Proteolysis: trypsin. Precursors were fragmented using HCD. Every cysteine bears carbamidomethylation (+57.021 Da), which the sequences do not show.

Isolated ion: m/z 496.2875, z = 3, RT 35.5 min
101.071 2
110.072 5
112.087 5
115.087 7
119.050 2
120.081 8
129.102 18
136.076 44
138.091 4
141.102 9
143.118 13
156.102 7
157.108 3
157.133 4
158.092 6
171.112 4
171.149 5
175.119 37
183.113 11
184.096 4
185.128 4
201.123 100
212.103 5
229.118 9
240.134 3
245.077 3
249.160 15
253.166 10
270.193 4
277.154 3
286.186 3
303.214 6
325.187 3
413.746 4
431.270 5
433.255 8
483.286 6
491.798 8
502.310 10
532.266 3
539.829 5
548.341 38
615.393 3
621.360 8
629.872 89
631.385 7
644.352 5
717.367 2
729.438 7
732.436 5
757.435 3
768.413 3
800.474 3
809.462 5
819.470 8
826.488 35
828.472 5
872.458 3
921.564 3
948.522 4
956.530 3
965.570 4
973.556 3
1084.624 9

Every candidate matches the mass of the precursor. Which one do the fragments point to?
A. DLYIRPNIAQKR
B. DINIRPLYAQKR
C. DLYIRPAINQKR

A

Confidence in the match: secure, 99%
Explained peaks: {"101.071": "imm. Q", "112.087": "imm. R-NH3", "136.076": "imm. Y", "157.108": "y1-H2O+", "157.133": "IA-CO internal", "158.092": "y1-NH3+", "175.119": "y1+", "185.128": "IA internal", "201.123": "a2+", "212.103": "PN internal", "229.118": "b2+", "249.160": "LY-CO internal", "270.193": "IR internal", "277.154": "LY internal", "286.186": "y2-NH3+", "303.214": "y2+", "325.187": "PNI internal", "413.746": "y7++", "431.270": "y3+", "433.255": "YIR internal", "483.286": "y8-NH3++", "491.798": "y8++", "502.310": "y4+", "539.829": "y9-NH3++", "548.341": "y9++", "615.393": "y5+", "621.360": "y10-NH3++", "629.872": "y10++", "729.438": "y6+", "809.462": "y7-NH3+", "826.488": "y7+", "872.458": "b7+", "965.570": "y8-NH3+"}